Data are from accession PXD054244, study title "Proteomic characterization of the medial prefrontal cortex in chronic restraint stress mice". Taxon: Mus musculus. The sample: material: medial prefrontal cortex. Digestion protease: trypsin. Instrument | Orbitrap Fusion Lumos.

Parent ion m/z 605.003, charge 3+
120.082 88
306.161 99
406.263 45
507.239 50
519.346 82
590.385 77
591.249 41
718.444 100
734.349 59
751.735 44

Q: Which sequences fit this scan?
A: [+304.2071]-TLAQFTIALEDMR [99%]

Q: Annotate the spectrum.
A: 120.082 [imm. F], 306.161 [y2+], 406.263 [b1+], 519.346 [b2+], 590.385 [b3+], 718.444 [b4+], 734.349 [y6+]

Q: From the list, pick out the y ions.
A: y2 and y6.

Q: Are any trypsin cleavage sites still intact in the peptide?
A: The peptide contains none.

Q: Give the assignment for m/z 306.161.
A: What appears at m/z 306.161 is y2+, namely the last 2 residues (MR), charge 1+.

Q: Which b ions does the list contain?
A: b1, b2, b3 and b4.